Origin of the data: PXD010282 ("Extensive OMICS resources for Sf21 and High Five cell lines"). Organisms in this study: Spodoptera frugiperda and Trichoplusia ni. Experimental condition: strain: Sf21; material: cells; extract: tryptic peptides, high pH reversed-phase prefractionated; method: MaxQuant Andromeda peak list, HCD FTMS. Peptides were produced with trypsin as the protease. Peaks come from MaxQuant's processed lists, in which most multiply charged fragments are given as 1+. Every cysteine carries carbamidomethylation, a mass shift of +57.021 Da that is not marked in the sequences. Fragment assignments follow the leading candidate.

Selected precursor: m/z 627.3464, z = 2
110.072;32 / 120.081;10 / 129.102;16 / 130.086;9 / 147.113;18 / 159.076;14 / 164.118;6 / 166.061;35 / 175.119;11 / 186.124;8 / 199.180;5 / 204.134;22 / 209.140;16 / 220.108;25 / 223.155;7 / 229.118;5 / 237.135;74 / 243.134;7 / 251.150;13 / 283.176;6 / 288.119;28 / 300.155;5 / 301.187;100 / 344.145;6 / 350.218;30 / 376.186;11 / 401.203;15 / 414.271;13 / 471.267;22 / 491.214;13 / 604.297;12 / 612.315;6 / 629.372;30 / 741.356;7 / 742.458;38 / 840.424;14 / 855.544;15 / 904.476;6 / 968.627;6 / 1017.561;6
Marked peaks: y1 = 147.113, y2 = 204.134, y3 = 301.187, y4 = 414.271, y8 = 904.476, y9 = 1017.561, b2 = 237.135, b3 = 350.218, b5 = 612.315, b7 = 840.424, y1-H2O = 129.102, y1-NH3 = 130.086, y2-H2O = 186.124, y3-H2O = 283.176, a2 = 209.140, int HL-CO = 223.155, int DI = 229.118, int HL = 251.150, int DID = 344.145, int LFD = 376.186, int FDID = 491.214, Imm-H = 110.072, Imm-F = 120.081
Sequence: VHLFDIDIPGK (prob. 99%)
Modifications: none | Chemical formula: C59H92N14O16 | Precursor error: -2.7 ppm | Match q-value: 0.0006 | Protein match: omega-amidase (LOC118274306, A0A9R0DC94) | Position in protein: 149-159